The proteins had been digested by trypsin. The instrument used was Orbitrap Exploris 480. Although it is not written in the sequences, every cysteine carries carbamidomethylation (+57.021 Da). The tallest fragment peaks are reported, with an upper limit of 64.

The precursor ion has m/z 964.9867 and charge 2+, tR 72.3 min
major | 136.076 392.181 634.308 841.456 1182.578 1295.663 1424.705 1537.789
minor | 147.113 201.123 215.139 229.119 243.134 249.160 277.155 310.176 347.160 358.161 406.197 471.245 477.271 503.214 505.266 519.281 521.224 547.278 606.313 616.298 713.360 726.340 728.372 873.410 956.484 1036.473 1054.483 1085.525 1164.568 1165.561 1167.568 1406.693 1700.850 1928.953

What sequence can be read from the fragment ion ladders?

The uncharged mass of the precursor at m/z 964.9867 (2+) is 1927.959 Da.

Here is the y series, read from the C-terminus and starting from water plus a proton (19.018):
y1 147.113: +128.095 = K
y2 310.176: +163.063 = Y
y(n) 728.372: +418.196 = a gap of unknown composition
y(n) 841.456: +113.084 = L/I
y(n) 956.484: +115.028 = D
y(n) 1085.525: +129.041 = E
y(n) 1182.578: +97.053 = P
y(n) 1295.663: +113.085 = L/I
y(n) 1424.705: +129.042 = E
y(n) 1537.789: +113.084 = L/I
y(n) 1700.850: +163.061 = Y
From the final y ion to the whole peptide (MH+): 228.12 = a gap (could be D + L/I, or E + V, in either order)

The b ions, taken from the N-terminus, build up from a proton (1.007):
b2 229.119: +228.112 = a gap (could be D + L/I, or E + V, or M + P, in either order)
b3 392.181: +163.062 = Y
b4 505.266: +113.085 = L/I
b5 634.308: +129.042 = E

Reading, N- to C-terminus: (228.112 Da)YLELPEDL(418.196 Da)YK (unresolved stretches are given as masses). L stands for leucine or isoleucine, which have the same mass.

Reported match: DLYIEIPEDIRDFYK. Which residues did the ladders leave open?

- DL: calculated 228.111, observed 228.112
- RDF: calculated 418.196, observed 418.196
The whole peptide comes to 1927.957 Da, against 1927.959 measured.

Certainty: firm, 99%
Peaks accounted for:
  136.076 imm Y
  147.113 y1
  201.123 a2
  215.139 internal IE-CO
  229.119 b2
  243.134 internal IE
  249.160 internal LY-CO
  277.155 internal LY
  310.176 y2
  358.161 internal EDI
  392.181 b3
  406.197 internal YIE
  477.271 a4
  505.266 b4
  519.281 internal LYIE
  606.313 a5
  616.298 b5-H2O
  634.308 b5
  726.340 internal PEDIRD
  728.372 y5
  841.456 y6
  956.484 y7
  1085.525 y8
  1164.568 y9-H2O
  1165.561 y9-NH3
  1182.578 y9
  1295.663 y10
  1406.693 y11-H2O
  1424.705 y11
  1537.789 y12
  1700.850 y13
  1928.953 parent